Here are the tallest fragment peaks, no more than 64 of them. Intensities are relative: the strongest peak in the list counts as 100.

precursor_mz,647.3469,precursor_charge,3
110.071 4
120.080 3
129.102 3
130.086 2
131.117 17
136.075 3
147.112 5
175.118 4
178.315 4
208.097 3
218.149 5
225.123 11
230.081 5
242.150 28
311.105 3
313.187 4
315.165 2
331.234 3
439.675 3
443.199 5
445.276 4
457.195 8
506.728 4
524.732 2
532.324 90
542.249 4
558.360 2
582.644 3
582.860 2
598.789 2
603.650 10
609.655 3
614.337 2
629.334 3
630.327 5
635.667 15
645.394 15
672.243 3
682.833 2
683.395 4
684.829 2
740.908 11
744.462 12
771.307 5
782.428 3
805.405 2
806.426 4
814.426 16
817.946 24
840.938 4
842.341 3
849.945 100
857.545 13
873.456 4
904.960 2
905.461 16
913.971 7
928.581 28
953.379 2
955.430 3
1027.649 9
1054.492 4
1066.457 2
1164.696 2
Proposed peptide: LQAM[Oxidation]DNSHVALVSLNLAK (almost certain, 99%)
Elemental formula: C83H142N24O27S | Monoisotopic mass: 1939.0197 Da | Error: -0.4 ppm | Cleavages seen: 16 of 17 | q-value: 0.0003 | Observed mass: 1939.019 Da | Order not fixed by the main ion series: N6-S7
Assigned peaks:
110.07  Imm-H
129.10  y1-H2O
130.09  y1-NH3
147.11  y1
218.15  y2
225.12  b2-NH3
242.15  b2
313.19  b3
315.17  int SLN
331.23  y3
443.20  b4-NH3
445.28  y4
457.20  b8++
506.73  b9++
542.25  b10++
558.36  y5
582.86  y11++
598.79  b11++
609.66  y17+++
645.39  y6
682.83  b13-H2O++
683.40  y13++
740.91  y14++
744.46  y7
782.43  y15-CH4SO++
805.41  b15++
814.43  y15++
817.95  y16-CH4SO++
840.94  y16-H2O++
849.95  y16++
857.55  y8
904.96  y17-H2O++
905.46  y17-NH3++
913.97  y17++
928.58  y9
1027.65  y10
1066.46  b10-NH3

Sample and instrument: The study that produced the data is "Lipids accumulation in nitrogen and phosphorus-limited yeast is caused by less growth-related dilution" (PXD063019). Species in the dataset: Yarrowia lipolytica and Rhodotorula toruloides. The enzyme used for digestion was trypsin. The experiment used HCD for fragmentation.